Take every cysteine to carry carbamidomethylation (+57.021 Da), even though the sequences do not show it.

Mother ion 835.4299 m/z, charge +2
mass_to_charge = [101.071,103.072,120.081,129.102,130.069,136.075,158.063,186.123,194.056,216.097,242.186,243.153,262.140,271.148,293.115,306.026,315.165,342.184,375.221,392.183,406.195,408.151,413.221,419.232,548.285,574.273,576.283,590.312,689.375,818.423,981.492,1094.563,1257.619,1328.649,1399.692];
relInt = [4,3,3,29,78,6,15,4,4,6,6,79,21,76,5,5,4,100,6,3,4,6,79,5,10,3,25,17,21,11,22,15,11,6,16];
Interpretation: [+26.0157]-MLAAYLYEVSQLKD
Confidence in the match: 0.90
Other contenders: nothing close
Modified residues: an acetaldehyde adduct on the N-terminus; Calculated monoisotopic mass: 1668.8433 Da; Precursor mass error: +1.2 ppm; Bonds covered: 11 of 13; From protein: Cytosolic non-specific dipeptidase (CNDP2, Q96KP4); Position in protein: 462-475; Species: Homo sapiens; Order not fixed by the main ion series: S10-Q11, K13-D14
Marked peaks:
y2: 262.140
y3: 375.221
y5: 590.312
y7: 818.423
y9: 1094.563
y10: 1257.619
y11: 1328.649
y12: 1399.692
b1: 158.063
b2: 271.148
b3: 342.184
b4: 413.221
b5: 576.283
b6: 689.375
b8: 981.492
a1: 130.069
a2: 243.153
a5: 548.285
internal SQ: 216.097
internal LK: 242.186
internal VSQ: 315.165
internal YEV: 392.183
internal LYE: 406.195
Q immonium: 101.071
Y immonium: 136.075

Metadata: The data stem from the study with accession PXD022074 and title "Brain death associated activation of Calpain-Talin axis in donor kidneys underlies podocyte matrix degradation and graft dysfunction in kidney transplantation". Sample organism: Homo sapiens. Conditions of this sample: run type: fraction series; material: kidney cortex biopsy, pooled; fraction: gel slice 13. The peptides result from digestion with trypsin. The instrument used was Q Exactive HF.